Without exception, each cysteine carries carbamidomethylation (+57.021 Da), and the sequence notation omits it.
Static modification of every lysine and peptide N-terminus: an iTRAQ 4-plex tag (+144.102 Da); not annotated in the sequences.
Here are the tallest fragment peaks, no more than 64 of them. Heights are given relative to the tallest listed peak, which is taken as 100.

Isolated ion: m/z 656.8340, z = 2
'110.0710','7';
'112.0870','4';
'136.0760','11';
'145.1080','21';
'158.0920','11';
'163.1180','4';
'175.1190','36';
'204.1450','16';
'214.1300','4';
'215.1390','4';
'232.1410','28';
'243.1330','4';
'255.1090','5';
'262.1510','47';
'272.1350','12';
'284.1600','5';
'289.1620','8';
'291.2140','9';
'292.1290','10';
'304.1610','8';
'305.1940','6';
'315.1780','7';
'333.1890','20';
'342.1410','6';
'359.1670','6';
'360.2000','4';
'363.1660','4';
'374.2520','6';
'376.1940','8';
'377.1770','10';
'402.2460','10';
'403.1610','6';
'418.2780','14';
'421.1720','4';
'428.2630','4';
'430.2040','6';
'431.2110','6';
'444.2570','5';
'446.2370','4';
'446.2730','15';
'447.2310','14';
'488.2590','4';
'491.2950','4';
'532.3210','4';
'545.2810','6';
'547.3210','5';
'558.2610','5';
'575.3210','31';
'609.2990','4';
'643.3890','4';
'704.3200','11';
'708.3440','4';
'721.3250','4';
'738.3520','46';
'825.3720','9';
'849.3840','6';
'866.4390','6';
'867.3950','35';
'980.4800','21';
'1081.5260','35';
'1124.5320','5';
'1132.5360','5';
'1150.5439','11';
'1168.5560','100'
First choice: STLEYQASNR, 99%
Calculated mass: 1311.6541 Da | Error: -0.5 ppm | Explained intensity: 60% | Backbone bonds with an ion: 8 of 9 | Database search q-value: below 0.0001 | From protein: Sperm microtubule associated protein 2 (Spmap2, Q9JMB1) | Location: 214-223 | Taxon: Mus musculus | Observed mass: 1311.653 Da | Order not shown by the fragments: Y5-Q6
Labelled peaks: {"112.0870": "imm. R-NH3", "136.0760": "imm. Y", "145.1080": "whole tag", "158.0920": "y1-NH3", "175.1190": "y1", "204.1450": "a1", "215.1390": "internal TL", "232.1410": "b1", "243.1330": "internal LE", "272.1350": "y2-NH3", "289.1620": "y2", "292.1290": "internal YQ", "305.1940": "a2", "315.1780": "b2-H2O", "333.1890": "b2", "359.1670": "y3-NH3", "363.1660": "internal YQA", "376.1940": "y3", "403.1610": "internal EYQ-H2O", "418.2780": "a3", "421.1720": "internal EYQ", "428.2630": "b3-H2O", "430.2040": "y4-NH3", "446.2730": "b3", "447.2310": "y4", "547.3210": "a4", "558.2610": "y5-NH3", "575.3210": "b4", "721.3250": "y6-NH3", "738.3520": "y6", "849.3840": "y7-H2O", "866.4390": "b6", "867.3950": "y7", "980.4800": "y8", "1081.5260": "y9"}

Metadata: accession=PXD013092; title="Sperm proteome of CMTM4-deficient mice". Sample source (organism): Mus musculus. Experimental condition: material: sperm; itraq mix: Cmtm4 knockout and wild type. The peptides come from proteins digested with trypsin. Tandem mass spectra were obtained on Q Exactive.